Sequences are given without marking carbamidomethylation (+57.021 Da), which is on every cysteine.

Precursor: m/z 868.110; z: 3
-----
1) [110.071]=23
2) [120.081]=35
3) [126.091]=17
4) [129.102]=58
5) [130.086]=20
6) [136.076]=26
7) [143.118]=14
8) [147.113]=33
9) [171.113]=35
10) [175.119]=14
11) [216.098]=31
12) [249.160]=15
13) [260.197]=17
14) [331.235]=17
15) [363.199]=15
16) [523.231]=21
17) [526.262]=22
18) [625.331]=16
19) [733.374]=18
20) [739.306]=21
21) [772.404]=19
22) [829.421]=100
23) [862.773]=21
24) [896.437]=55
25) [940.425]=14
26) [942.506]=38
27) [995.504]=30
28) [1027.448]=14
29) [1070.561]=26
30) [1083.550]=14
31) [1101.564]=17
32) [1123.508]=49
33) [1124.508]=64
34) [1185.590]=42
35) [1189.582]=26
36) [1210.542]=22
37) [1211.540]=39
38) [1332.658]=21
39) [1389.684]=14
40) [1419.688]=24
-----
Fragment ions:
  110.071 imm. H
  129.102 y1-H2O
  130.086 y1-NH3
  136.076 imm. Y
  143.118 a1
  147.113 y1
  171.113 b1
  260.197 y2
  331.235 y3
  733.374 y7
  772.404 b6
  896.437 y8
  995.504 y9
  1083.550 b9-H2O
  1101.564 b9
  1189.582 y11
ID: (+42.01)-KLTMQQVETIAQGHVYTGEDALK (confidence 0.40) / none of these (confidence 0.60)

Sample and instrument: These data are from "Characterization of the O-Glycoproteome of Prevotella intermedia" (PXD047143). The sample derives from Prevotella intermedia ATCC 25611 = DSM 20706. Sample conditions: strain: ATCC 25611. Digest: trypsin. Which instrument? Orbitrap Fusion Lumos.